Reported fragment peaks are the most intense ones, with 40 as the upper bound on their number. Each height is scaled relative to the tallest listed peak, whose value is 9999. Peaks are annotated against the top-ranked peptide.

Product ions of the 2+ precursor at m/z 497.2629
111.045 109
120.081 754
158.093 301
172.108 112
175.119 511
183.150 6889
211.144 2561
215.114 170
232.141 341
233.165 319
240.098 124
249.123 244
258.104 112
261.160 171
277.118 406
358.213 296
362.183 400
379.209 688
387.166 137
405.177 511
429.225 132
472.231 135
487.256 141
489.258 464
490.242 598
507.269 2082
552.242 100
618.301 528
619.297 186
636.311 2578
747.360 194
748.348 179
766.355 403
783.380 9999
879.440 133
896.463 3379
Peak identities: y1 175.119; y2 232.141; y3 379.209; y4 507.269; y5 636.311; y6 783.380; y7 896.463; b2 211.144; b3 358.213; b4 487.256; y1-NH3 158.093; y2-NH3 215.114; y3-NH3 362.183; y4-H2O 489.258; y4-NH3 490.242; y5-H2O 618.301; y6-NH3 766.355; y7-NH3 879.440; a2 183.150; int(LF-CO) 233.165; int(FE-CO) 249.123; int(LF) 261.160; int(FE) 277.118; int(FEQ-H2O) 387.166; int(FEQ) 405.177; int(FEQF) 552.242; imm F 120.081
Best match: PLFEQFGR
How sure: 50%
Close rivals: PIFEQFGR (prob. 50%)
Observed mass: 992.511 Da

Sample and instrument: Sample source (organism): Homo sapiens. Peptides were produced with trypsin as the protease. Fragmented by HCD.